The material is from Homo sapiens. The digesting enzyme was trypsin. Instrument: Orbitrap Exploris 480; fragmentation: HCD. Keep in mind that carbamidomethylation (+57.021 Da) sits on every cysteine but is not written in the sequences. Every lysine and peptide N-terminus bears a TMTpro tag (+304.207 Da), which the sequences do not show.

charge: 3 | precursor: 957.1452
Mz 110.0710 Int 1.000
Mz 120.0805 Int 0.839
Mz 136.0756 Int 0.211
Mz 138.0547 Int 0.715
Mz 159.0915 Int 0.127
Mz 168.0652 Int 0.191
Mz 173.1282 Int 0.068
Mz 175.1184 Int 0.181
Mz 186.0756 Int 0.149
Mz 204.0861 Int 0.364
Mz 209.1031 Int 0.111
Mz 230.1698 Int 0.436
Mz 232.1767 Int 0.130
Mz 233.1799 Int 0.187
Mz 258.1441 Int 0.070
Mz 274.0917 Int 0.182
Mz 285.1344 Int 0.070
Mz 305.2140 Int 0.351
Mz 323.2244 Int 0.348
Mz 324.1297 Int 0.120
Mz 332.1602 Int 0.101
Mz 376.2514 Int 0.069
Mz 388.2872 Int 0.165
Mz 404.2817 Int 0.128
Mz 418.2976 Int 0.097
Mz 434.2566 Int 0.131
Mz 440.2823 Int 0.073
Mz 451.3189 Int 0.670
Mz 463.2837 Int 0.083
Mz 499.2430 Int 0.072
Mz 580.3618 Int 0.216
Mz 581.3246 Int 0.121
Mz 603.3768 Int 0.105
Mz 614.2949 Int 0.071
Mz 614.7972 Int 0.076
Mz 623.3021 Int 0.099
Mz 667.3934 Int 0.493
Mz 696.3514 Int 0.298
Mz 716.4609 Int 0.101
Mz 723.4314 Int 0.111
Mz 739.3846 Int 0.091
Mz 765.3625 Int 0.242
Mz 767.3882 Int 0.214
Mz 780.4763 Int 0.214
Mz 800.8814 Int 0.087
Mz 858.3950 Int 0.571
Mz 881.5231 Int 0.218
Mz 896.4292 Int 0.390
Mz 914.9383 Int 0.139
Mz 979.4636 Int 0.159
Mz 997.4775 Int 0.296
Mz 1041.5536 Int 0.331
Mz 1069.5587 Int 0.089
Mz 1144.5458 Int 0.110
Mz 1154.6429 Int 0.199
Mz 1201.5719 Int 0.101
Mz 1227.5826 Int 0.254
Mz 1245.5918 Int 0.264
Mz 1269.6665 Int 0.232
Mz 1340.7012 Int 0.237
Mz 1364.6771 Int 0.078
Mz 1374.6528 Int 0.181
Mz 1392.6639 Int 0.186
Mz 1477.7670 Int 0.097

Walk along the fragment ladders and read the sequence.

A precursor at m/z 957.1452 with charge 3+ means a neutral mass of 2868.414 Da.

y series (read from the C-terminus; start 19.018, water plus a proton):
y1 451.3189: +432.3011 = K(+304.21)
y2 580.3618: +129.0429 = E
y3 667.3934: +87.0316 = S
y4 780.4763: +113.0829 = L/I
y5 881.5231: +101.0468 = T
y6 1041.5536: +160.0305 = C(+57.02)
y7 1154.6429: +113.0893 = L/I
y8 1269.6665: +115.0236 = D
y9 1340.7012: +71.0347 = A
y10 1477.7670: +137.0658 = H
Delta mass, final y ion to intact peptide (MH+): 1391.65 = an unresolved gap

b series read N-terminus first; origin at a proton (1.007):
b1 434.2566: +433.2493 = E with the terminal +304.21
b2 581.3246: +147.0680 = F
b3 696.3514: +115.0268 = a gap consistent with D
b4 767.3882: +71.0368 = A
b5 896.4292: +129.0410 = E
b6 997.4775: +101.0483 = T
b7 1144.5458: +147.0683 = F
b8 1245.5918: +101.0460 = T
b9 1392.6639: +147.0721 = F

From these steps alone: EF[115.0268]AETFTFHADLCTLSEK. I and L are not distinguished.

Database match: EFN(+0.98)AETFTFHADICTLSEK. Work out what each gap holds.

Gap 115.0268 -> N(+0.98) (115.027)
Its calculated mass is 2868.414 Da, and the precursor gives 2868.414.

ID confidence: 99%
Identified fragments:
110.0710 immonium H
120.0805 immonium F
451.3189 y1
858.3950 b12^2
667.3934 y3
896.4292 b5
305.2140 whole tag
1041.5536 y6
696.3514 b3
997.4775 b6
1245.5918 b8
1227.5826 b8-18
765.3625 b10^2
1340.7012 y9
1269.6665 y8
881.5231 y5
580.3618 y2
780.4763 y4
767.3882 b4
1154.6429 y7
1392.6639 b9
1374.6528 b9-18
979.4636 b6-18
914.9383 b13^2
434.2566 b1
581.3246 b2
324.1297 internal HAD
209.1031 internal HA
1144.5458 b7
1477.7670 y10
739.3846 y10^2
800.8814 b11^2
285.1344 internal FH